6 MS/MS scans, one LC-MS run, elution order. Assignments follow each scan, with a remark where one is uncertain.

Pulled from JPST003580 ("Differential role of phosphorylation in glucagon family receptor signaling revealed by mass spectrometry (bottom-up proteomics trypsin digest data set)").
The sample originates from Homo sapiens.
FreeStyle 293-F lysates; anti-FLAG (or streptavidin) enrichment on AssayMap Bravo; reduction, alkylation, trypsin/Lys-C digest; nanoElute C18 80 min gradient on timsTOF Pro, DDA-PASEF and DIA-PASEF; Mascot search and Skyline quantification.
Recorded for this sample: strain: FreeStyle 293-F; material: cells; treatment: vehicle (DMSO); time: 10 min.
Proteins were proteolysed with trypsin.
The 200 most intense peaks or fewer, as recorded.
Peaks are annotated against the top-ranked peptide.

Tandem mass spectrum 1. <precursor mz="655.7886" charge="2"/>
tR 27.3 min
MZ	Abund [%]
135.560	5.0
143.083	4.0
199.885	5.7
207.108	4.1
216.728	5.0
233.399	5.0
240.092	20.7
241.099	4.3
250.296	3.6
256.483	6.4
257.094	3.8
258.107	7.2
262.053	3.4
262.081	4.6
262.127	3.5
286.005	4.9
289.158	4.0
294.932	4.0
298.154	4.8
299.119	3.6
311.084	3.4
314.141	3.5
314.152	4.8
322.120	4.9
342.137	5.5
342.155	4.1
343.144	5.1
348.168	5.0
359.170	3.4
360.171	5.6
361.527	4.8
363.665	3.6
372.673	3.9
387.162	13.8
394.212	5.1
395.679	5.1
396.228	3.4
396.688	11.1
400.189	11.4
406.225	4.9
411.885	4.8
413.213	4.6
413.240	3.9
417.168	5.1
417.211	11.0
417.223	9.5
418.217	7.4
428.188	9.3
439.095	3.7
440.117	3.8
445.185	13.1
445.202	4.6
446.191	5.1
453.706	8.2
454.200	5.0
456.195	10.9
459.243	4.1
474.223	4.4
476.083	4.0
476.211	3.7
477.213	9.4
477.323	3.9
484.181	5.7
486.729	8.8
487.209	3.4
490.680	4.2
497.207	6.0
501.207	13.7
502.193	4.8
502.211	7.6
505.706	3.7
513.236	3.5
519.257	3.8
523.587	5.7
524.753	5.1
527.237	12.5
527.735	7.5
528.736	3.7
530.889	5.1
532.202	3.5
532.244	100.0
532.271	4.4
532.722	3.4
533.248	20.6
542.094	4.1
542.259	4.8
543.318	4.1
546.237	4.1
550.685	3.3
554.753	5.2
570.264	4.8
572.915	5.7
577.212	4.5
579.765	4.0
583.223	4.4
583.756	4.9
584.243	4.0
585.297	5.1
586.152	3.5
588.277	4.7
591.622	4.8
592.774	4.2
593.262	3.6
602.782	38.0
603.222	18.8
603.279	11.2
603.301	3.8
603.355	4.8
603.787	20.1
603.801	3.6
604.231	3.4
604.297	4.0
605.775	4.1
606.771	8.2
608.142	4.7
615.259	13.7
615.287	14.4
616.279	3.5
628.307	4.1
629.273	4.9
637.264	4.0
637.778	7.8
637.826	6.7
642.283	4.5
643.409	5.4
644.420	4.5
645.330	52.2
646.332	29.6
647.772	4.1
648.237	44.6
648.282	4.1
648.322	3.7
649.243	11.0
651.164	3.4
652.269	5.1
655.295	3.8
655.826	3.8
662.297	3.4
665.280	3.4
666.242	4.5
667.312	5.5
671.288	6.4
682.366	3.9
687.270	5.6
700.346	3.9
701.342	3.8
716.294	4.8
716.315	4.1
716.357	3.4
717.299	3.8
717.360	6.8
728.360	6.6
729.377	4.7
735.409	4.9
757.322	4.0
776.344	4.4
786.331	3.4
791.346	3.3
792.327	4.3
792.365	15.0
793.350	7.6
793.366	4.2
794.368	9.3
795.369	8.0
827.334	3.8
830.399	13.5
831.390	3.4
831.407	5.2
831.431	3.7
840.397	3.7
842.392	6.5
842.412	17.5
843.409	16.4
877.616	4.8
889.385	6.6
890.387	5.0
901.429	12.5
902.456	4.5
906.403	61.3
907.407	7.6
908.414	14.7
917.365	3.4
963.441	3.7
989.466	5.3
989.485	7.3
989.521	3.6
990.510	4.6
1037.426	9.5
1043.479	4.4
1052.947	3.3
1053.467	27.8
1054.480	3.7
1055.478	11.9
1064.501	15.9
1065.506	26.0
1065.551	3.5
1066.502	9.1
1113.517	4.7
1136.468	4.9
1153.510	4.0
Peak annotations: 289.158: y_2+, 417.223: y_3+, 532.244: y_4+, 645.330: y_5+, 792.365: y_6+, 396.688: y_6++, 906.403: y_7+, 453.706: y_7++, 1053.467: y_8+, 527.237: y_8++, 258.107: b_2+, 666.242: b_5+, 1136.468: b_9+, 400.189: y_3-NH3+, 628.307: y_5-NH3+, 728.360: y_6-CH4SO+, 842.412: y_7-CH4SO+, 889.385: y_7-NH3+, 445.202: y_7-NH3++, 240.092: b_2-H2O+, 387.162: b_3-H2O+, 501.207: b_4-H2O+, 502.193: b_4-NH3+, 648.237: b_5-H2O+, 241.099: b_2-H2O+ iso1, 502.211: b_4-H2O+ iso1, 527.735: y_8++ iso1, 533.248: y_4+ iso1, 646.332: y_5+ iso1, 649.243: b_5-H2O+ iso1, 793.366: y_6+ iso1, 843.409: y_7-CH4SO+ iso1, 890.387: y_7-NH3+ iso1, 907.407: y_7+ iso1
Leading candidate: (cam)-EAFNM(ox)IDQNR
Certainty: very low, 35%
Runners-up: E(cam)AFNM(ox)IDQNR [very low, 20%]; another sequence or form [low, 45%]
Positional isomers that this scan does not fully resolve.
Observed mass: 1309.563 Da

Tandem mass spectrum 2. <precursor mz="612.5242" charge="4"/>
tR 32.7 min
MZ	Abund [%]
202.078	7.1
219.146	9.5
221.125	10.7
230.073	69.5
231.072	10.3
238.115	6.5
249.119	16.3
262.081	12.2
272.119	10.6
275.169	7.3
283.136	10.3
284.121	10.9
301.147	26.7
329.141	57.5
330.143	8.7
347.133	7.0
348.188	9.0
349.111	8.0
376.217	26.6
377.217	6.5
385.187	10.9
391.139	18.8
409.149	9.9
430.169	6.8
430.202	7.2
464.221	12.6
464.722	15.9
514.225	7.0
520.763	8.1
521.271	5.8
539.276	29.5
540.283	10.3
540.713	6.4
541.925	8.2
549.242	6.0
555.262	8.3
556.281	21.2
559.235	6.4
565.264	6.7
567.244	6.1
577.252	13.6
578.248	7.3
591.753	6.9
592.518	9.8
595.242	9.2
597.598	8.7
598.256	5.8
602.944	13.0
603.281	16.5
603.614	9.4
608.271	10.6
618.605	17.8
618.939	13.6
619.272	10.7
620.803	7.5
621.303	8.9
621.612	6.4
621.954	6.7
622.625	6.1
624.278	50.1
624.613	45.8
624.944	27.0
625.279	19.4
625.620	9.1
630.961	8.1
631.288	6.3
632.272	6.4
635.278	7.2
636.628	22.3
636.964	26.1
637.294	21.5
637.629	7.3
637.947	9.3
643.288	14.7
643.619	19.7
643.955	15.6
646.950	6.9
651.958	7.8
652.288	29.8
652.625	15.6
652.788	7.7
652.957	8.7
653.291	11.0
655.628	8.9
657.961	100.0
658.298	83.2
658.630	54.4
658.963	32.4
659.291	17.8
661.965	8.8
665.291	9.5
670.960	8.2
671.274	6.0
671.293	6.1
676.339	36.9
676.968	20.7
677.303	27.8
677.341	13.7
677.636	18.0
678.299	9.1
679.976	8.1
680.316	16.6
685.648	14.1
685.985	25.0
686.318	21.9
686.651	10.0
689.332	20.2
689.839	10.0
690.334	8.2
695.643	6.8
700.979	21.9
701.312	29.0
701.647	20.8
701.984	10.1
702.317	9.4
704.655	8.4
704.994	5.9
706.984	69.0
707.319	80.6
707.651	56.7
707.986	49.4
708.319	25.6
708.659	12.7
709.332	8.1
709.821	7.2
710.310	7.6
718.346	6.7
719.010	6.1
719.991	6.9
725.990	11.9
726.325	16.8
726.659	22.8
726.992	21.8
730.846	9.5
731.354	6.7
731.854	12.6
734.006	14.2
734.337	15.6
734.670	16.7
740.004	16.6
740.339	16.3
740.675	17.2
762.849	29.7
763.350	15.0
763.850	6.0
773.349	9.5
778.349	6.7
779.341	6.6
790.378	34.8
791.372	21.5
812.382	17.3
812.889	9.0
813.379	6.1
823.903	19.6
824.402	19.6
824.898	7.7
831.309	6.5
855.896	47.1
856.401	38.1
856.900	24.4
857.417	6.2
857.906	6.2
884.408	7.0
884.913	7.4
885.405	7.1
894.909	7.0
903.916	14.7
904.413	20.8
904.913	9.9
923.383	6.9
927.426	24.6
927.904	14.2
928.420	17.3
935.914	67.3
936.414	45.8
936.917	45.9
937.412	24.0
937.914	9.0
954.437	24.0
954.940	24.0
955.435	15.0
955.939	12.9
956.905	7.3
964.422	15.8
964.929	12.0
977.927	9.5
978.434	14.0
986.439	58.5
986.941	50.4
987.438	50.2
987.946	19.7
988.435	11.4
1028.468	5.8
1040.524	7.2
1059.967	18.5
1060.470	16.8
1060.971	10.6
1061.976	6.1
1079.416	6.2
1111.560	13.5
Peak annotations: 275.169: y_2+, 376.217: y_3+, 539.276: y_4+, 676.339: y_5+, 790.378: y_6+, 927.426: y_7+, 464.221: y_7++, 1040.524: y_8+, 520.763: y_8++, 1111.560: y_9+, 556.281: y_9++, 620.803: y_10++, 689.332: y_11++, 762.849: y_12++, 812.382: y_13++, 541.925: y_13+++, 855.896: y_14++, 935.914: y_15++, 624.278: y_15+++, 986.439: y_16++, 657.961: y_16+++, 1059.967: y_17++, 706.984: y_17+++, 740.004: y_18+++, 778.349: y_19+++, 230.073: b_2+, 329.141: b_3+, 577.252: b_5+, 923.383: b_8+, 521.271: y_4-H2O+, 773.349: y_6-NH3+, 680.316: y_11-H2O++, 730.846: y_12-CH4SO++, 823.903: y_14-CH4SO++, 903.916: y_15-CH4SO++, 954.437: y_16-CH4SO++, 977.927: y_16-NH3++, 595.242: b_10-H2O++, 202.078: a_2+, 301.147: a_3+, 608.271: prec-NH3++++, 221.125: internal-FT-CO, 249.119: internal-FT, 348.188: internal-VFT, 391.139: internal-FTC(cam)-H2O, 409.149: internal-FTC(cam), 330.143: b_3+ iso1, 377.217: y_3+ iso1, 540.283: y_4+ iso1, 621.303: y_10++ iso1, 624.613: y_15+++ iso1, 624.944: y_15+++ iso2, 625.279: y_15+++ iso3, 658.298: y_16+++ iso1, 658.630: y_16+++ iso2, 658.963: y_16+++ iso3, 677.341: y_5+ iso1, 689.839: y_11++ iso1, 690.334: y_11++ iso2, 707.319: y_17+++ iso1, 707.651: y_17+++ iso2, 707.986: y_17+++ iso3, 731.354: y_12-CH4SO++ iso1, 740.339: y_18+++ iso1, 740.675: y_18+++ iso2, 763.350: y_12++ iso1, 763.850: y_12++ iso2, 812.889: y_13++ iso1, 824.402: y_14-CH4SO++ iso1, 824.898: y_14-CH4SO++ iso2, 856.401: y_14++ iso1, 856.900: y_14++ iso2, 904.413: y_15-CH4SO++ iso1, 904.913: y_15-CH4SO++ iso2, 936.414: y_15++ iso1, 936.917: y_15++ iso2, 937.412: y_15++ iso3, 954.940: y_16-CH4SO++ iso1, 955.435: y_16-CH4SO++ iso2, 955.939: y_16-CH4SO++ iso3, 978.434: y_16-NH3++ iso1, 986.941: y_16++ iso1, 987.438: y_16++ iso2, 987.946: y_16++ iso3, 1060.470: y_17++ iso1, 1060.971: y_17++ iso2
Leading candidate: (cam)-GDVFTC(cam)SVM(ox)HEALHNHYTQK
Certainty: low, 50%
Runners-up: GD(cam)VFTC(cam)SVM(ox)HEALHNHYTQK [very low, 15%]; another sequence or form [very low, 35%]
Positional isomers that this scan does not fully resolve.
Observed mass: 2446.068 Da

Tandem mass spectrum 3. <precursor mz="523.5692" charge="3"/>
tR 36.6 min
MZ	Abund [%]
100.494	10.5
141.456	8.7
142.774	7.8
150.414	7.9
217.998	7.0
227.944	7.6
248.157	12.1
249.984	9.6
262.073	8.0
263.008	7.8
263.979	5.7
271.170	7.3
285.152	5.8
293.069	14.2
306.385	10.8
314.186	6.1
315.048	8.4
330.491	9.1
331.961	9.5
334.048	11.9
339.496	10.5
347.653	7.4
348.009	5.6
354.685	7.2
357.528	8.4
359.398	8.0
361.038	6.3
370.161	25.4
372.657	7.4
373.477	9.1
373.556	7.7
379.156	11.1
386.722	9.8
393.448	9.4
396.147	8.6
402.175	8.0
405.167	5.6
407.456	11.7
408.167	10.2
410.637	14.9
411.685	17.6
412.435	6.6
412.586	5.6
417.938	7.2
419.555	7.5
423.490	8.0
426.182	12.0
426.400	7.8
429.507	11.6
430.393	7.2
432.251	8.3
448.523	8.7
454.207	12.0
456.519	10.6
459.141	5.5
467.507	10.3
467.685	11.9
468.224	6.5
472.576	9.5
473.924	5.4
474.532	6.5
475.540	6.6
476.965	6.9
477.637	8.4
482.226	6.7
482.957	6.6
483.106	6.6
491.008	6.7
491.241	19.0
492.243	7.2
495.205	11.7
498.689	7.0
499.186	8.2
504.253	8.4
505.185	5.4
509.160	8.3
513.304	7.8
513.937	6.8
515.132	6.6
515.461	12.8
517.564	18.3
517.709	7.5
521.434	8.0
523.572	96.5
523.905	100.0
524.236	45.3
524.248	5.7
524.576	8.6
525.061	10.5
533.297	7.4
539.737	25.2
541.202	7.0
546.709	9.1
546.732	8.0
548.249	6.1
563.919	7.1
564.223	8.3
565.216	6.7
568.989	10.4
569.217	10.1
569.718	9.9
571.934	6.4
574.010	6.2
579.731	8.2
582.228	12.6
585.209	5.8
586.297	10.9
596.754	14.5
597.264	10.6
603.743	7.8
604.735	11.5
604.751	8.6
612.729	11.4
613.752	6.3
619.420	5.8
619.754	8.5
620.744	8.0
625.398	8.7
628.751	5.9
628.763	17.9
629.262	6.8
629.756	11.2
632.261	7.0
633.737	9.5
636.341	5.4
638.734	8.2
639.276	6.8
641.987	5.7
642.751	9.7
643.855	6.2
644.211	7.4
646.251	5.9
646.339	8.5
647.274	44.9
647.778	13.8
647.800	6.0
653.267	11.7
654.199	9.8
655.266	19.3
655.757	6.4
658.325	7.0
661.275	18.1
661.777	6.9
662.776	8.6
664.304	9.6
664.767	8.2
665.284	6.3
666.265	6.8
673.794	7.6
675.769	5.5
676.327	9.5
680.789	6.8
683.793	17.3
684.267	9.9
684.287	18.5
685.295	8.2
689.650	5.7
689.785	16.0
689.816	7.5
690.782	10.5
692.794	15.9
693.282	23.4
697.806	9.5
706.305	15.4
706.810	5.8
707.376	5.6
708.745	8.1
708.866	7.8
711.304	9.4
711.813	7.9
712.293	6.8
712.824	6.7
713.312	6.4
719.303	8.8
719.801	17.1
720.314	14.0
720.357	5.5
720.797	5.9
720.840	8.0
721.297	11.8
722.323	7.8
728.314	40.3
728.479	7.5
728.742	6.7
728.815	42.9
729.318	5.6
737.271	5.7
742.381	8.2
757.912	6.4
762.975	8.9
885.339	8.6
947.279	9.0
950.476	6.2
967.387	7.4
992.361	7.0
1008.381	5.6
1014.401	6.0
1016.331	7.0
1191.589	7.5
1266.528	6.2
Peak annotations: 248.157: y_2+, 491.241: y_4+, 644.211: y_5+, 379.156: y_6++, 1014.401: y_8+, 628.763: y_10++, 692.794: y_11++, 728.314: y_12++, 498.689: y_8-H2O++, 499.186: y_8-NH3++, 619.754: y_10-H2O++, 683.793: y_11-H2O++, 684.287: y_11-NH3++, 719.303: y_12-H2O++, 719.801: y_12-NH3++, 517.564: prec-H2O+++, 523.572: prec+++, 492.243: y_4+ iso1, 523.905: prec+++ iso1, 524.236: prec+++ iso2, 629.262: y_10++ iso1, 728.815: y_12++ iso1, 729.318: y_12++ iso2
Leading candidate: IAQLEEQLDNETK with a calcium ion in place of two protons (+37.947 Da); the site is not settled
Certainty: fairly high, 90%
Protein match: Myosin-9 (MYH9, P35579)
Protein positions: 1816-1828
Observed mass: 1567.686 Da

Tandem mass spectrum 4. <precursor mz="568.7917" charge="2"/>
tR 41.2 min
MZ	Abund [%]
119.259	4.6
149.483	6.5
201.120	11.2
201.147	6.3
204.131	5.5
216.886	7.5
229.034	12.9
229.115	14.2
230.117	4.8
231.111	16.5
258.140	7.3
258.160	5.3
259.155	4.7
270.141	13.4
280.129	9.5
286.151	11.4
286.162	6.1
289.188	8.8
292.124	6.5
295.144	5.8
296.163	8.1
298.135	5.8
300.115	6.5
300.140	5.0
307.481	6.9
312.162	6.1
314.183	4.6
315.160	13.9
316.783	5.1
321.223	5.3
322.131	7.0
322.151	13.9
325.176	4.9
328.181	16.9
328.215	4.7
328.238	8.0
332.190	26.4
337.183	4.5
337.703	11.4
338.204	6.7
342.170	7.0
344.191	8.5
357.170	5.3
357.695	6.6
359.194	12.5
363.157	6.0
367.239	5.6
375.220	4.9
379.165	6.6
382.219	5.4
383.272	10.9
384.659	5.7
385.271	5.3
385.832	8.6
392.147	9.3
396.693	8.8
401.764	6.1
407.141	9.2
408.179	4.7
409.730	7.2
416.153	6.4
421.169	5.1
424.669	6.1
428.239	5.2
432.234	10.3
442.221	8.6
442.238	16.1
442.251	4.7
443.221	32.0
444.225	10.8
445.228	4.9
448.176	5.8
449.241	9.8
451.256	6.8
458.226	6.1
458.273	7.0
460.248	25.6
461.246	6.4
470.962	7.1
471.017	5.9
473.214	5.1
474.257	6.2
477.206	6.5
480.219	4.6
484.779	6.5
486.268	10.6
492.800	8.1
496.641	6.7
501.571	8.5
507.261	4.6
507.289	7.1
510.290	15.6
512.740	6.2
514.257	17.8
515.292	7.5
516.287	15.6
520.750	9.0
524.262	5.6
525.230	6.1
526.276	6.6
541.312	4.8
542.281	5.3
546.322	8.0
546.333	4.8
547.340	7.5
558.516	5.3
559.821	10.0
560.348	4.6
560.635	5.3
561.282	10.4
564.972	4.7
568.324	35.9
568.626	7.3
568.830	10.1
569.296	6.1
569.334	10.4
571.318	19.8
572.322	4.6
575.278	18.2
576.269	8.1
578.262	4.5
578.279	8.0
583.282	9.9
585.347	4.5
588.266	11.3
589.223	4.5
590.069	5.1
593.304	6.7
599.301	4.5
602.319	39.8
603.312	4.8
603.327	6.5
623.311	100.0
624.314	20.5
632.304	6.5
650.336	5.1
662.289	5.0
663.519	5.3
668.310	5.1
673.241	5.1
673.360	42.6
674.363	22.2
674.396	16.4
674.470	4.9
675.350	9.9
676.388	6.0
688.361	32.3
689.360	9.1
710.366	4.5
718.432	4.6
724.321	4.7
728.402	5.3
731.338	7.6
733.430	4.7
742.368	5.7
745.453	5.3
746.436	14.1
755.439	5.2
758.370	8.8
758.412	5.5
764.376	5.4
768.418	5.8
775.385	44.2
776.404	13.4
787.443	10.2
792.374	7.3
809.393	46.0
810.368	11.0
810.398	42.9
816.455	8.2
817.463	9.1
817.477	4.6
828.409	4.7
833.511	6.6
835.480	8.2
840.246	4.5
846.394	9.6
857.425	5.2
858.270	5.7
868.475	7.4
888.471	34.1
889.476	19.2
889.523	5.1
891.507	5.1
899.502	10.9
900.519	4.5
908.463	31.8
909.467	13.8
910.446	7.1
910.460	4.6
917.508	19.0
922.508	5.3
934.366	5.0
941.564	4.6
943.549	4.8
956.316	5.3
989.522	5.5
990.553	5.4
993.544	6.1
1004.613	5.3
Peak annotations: no assignments
Leading candidate: no reliable match
Observed mass: 1135.569 Da

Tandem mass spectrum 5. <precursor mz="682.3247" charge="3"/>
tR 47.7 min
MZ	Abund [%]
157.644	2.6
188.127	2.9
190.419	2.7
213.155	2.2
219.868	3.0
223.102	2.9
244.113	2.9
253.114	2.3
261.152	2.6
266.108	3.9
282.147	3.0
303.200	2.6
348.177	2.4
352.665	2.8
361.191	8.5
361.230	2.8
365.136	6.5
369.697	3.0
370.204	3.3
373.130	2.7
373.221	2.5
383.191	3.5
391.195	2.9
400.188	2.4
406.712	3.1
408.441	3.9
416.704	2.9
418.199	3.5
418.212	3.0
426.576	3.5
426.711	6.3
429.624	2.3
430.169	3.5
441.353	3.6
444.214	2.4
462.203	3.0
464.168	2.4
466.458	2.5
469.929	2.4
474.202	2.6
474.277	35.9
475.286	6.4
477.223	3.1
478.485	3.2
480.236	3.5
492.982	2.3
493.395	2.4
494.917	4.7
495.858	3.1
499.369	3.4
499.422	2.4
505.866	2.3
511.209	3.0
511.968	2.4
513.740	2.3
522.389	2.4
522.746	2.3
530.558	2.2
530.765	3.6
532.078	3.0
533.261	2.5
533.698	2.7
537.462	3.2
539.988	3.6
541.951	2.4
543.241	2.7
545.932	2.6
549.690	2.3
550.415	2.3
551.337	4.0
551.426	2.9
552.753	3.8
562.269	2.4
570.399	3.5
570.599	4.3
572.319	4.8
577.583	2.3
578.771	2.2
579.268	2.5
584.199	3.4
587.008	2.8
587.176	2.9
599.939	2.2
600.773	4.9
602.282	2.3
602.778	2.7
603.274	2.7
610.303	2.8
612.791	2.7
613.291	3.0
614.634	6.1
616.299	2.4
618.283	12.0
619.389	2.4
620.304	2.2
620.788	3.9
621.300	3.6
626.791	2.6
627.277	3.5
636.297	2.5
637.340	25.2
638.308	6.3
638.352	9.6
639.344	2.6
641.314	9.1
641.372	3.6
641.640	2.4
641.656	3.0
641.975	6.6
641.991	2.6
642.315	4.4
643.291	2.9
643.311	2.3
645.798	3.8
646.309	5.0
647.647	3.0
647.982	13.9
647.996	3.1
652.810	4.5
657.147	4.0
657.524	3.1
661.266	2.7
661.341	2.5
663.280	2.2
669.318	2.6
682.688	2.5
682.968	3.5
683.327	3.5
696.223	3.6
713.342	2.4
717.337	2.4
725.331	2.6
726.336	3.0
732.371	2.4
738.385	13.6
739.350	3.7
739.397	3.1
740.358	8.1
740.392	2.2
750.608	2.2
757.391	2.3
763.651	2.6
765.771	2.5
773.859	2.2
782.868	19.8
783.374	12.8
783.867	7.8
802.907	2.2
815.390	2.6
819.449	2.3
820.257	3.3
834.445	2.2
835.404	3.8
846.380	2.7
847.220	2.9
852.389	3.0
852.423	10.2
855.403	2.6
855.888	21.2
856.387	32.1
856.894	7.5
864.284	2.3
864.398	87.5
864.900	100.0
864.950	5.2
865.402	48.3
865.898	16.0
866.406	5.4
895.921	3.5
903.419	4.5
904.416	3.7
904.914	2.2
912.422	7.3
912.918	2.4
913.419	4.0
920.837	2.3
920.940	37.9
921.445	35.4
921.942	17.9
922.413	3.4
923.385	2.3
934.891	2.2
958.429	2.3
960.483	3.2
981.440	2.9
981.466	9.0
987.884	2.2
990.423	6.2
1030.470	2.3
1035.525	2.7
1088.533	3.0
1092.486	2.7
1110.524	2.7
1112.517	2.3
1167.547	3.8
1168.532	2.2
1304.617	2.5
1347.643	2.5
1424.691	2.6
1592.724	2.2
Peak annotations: 361.191: y_2+, 474.277: y_3+, 637.340: y_4+, 738.385: y_5+, 369.697: y_5++, 852.423: y_6+, 426.711: y_6++, 981.466: y_7+, 1110.524: y_8+, 1167.547: y_9+, 620.304: y_4-NH3+, 835.404: y_6-NH3+, 418.212: y_6-NH3++, 1092.486: y_8-H2O+, 616.299: b_5-H2O+
Leading candidate: (cam)-VLYSNMLGEENTYLWR
Certainty: low, 40%
Runners-up: another sequence or form [low, 60%]
Observed mass: 2043.952 Da

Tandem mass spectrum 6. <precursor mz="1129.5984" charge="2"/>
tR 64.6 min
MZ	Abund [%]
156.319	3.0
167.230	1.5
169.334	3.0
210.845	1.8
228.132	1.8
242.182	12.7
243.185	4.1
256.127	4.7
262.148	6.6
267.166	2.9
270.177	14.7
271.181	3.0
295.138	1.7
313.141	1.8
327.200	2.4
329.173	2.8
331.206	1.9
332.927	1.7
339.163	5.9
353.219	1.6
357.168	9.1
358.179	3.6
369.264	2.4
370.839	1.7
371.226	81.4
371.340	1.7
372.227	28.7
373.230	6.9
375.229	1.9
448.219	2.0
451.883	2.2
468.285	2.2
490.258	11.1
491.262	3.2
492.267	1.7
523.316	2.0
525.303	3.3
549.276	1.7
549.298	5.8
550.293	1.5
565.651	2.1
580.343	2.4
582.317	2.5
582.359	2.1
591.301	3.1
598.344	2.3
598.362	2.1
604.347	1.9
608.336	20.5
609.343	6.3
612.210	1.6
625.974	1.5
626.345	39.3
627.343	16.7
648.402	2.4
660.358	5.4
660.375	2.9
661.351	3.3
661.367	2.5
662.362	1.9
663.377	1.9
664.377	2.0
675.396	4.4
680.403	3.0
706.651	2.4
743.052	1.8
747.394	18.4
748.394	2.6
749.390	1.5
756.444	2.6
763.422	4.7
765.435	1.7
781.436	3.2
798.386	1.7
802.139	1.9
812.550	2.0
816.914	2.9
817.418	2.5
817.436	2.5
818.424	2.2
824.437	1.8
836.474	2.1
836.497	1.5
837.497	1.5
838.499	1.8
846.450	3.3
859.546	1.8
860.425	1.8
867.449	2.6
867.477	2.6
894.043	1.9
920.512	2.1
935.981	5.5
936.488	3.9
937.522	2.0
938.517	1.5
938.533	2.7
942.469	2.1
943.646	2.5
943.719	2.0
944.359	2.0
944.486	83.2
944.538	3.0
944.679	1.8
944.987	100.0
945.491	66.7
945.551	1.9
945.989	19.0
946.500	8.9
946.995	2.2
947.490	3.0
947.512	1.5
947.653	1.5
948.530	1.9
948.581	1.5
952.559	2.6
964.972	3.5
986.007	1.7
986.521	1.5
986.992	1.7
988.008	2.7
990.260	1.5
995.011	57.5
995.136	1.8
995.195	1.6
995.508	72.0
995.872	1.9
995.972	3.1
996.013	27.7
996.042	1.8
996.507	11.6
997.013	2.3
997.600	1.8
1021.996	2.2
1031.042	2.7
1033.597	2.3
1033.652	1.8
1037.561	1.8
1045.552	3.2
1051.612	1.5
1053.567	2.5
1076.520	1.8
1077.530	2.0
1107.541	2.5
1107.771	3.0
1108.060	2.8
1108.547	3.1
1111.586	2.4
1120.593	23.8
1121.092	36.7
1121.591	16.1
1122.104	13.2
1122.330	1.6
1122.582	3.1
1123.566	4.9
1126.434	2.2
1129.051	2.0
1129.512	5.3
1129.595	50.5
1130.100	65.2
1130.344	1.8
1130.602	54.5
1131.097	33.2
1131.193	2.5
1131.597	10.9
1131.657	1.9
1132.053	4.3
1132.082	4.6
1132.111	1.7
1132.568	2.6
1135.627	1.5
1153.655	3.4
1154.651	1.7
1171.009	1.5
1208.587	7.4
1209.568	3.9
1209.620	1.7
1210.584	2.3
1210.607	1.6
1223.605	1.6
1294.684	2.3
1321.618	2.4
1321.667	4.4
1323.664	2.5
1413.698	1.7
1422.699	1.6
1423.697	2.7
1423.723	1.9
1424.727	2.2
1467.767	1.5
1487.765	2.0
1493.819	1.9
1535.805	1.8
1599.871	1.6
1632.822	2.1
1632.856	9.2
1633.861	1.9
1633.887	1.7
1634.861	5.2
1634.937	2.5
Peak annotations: no assignments
Leading candidate: unidentified
Observed mass: 2257.182 Da